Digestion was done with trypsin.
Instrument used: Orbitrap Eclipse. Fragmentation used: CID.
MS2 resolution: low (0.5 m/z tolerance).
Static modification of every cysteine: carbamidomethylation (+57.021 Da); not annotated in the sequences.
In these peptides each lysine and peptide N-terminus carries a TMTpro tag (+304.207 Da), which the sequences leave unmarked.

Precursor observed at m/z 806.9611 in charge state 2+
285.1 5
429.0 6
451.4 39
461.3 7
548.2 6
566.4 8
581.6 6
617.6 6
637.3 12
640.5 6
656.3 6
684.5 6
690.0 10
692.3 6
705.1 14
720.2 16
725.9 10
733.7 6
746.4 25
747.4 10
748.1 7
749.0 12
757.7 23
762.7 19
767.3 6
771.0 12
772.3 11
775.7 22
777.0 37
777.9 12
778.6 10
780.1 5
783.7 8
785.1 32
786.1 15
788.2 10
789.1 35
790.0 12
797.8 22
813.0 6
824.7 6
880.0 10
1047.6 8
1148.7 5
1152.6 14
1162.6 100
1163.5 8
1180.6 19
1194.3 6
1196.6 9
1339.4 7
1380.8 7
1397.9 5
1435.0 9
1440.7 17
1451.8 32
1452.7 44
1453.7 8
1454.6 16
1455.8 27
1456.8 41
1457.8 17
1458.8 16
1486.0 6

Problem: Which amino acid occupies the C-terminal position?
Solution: Lysine [K].

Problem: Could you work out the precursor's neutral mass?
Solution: First m/z − 1.00728, then × 2: 1611.908 Da.

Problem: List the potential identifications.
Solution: RGVEETADK (confidence 0.99)

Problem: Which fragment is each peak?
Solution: 1162.6 is b(8), 451.4 is y(1), 746.4 is b(4), 797.8 is prec-H2O++, 1152.6 is y(8), 637.3 is y(3), 747.4 is b(4) 13C, 566.4 is y(2), 1163.5 is b(8) 13C, 1047.6 is b(7), 461.3 is b(1)

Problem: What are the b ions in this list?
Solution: b1, b4, b7 and b8.